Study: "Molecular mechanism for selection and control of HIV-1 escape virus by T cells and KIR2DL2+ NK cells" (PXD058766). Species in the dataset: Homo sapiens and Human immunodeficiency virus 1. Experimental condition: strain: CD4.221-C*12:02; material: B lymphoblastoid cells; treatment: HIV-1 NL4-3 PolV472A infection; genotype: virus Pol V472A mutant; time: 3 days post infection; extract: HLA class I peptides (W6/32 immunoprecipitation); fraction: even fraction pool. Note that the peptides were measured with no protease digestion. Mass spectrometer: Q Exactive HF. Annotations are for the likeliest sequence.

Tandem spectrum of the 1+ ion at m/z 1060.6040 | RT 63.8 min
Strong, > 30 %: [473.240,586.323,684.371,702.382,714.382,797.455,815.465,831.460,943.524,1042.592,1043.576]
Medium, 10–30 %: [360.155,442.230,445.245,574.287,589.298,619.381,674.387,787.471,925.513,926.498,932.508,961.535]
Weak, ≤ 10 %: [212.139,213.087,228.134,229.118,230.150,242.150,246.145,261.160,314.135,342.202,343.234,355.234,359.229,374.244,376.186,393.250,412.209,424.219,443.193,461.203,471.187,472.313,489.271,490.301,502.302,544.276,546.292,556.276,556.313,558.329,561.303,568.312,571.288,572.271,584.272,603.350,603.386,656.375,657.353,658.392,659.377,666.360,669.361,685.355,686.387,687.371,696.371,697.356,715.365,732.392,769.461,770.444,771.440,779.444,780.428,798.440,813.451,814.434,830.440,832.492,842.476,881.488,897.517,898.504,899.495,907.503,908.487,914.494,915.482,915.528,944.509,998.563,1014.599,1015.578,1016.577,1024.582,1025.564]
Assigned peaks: 246.15 -> y2 +QV; 359.23 -> y3 +L; 472.31 -> y4 +I; 619.38 -> y5 +F; 831.46 -> y7 +PD; 932.51 -> y8 +T; 230.15 -> b2 +KT; 442.23 -> b4 +PD; 589.30 -> b5 +F; 702.38 -> b6 +I; 815.47 -> b7 +L; 943.52 -> b8 +Q; 228.13 -> y2-H2O; 813.45 -> y7-H2O; 814.43 -> y7-NH3; 914.49 -> y8-H2O; 915.48 -> y8-NH3; 424.22 -> b4-H2O; 571.29 -> b5-H2O; 572.27 -> b5-NH3; 684.37 -> b6-H2O; 685.36 -> b6-NH3; 797.46 -> b7-H2O; 798.44 -> b7-NH3; 925.51 -> b8-H2O; 926.50 -> b8-NH3; 561.30 -> a5; 674.39 -> a6; 787.47 -> a7; 915.53 -> a8; 1042.59 -> prec-H2O; 1043.58 -> prec-NH3; 213.09 -> int. PD; 242.15 -> int. LQ; 261.16 -> int. FI; 314.14 -> int. TPD; 355.23 -> int. ILQ; 360.16 -> int. PDF; 374.24 -> int. FIL; 376.19 -> int. DFI; 461.20 -> int. TPDF; 473.24 -> int. PDFI; 489.27 -> int. DFIL; 502.30 -> int. FILQ; 586.32 -> int. PDFIL; 714.38 -> int. PDFILQ
Putative peptide: KTPDFILQV
Chance of being right: 99%
PTMs: none
Calculated mass: 1059.5964 Da
Cleavages seen: 7 of 8
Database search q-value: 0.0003
Source protein: CDAN1-interacting nuclease 1 (CDIN1, Q9Y2V0)
Residues: 193-201
Species: Homo sapiens